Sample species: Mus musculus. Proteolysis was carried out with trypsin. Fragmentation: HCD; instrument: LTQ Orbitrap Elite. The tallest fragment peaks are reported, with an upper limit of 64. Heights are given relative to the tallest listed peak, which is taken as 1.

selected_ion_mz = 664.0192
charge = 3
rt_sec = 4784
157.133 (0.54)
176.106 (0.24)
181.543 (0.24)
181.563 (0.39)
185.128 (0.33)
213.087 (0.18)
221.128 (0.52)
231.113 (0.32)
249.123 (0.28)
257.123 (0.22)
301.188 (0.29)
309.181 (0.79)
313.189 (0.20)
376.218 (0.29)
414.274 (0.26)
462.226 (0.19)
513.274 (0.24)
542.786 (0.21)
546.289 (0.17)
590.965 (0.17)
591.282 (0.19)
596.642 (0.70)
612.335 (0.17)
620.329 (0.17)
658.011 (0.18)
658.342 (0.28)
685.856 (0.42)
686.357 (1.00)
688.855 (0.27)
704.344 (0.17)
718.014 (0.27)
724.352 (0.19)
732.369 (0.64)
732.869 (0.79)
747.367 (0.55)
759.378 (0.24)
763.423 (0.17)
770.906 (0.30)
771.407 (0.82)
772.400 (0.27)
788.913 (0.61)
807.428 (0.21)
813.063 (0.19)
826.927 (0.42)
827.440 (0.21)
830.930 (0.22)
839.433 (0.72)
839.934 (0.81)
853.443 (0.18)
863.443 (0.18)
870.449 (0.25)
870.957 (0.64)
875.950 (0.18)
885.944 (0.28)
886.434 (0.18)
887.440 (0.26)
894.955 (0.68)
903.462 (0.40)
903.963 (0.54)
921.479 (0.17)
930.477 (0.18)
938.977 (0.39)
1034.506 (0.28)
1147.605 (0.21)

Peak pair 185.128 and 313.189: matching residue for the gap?
Spacing 128.061 -> glutamine (Q), residue mass 128.059.

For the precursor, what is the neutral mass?
Take the m/z, subtract 1.00728, multiply what remains by 3, and you get 1989.036 Da.

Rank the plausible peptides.
LAQTLSTQLFQM[Oxidation]VHTQK - 99%

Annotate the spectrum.
376.218 -> y3, 513.274 -> y4, 612.335 -> y5, 759.378 -> y6, 887.440 -> y7, 1034.506 -> y8, 1147.605 -> y9, 688.855 -> y11^2, 732.369 -> y12^2, 788.913 -> y13^2, 839.433 -> y14^2, 903.462 -> y15^2, 938.977 -> y16^2, 185.128 -> b2, 313.189 -> b3, 830.930 -> y14-NH3^2, 894.955 -> y15-NH3^2, 930.477 -> y16-NH3^2, 157.133 -> a2, 658.011 -> p-H2O^3, 658.342 -> p-NH3^3, 732.869 -> y12^2 13C, 839.934 -> y14^2 13C, 903.963 -> y15^2 13C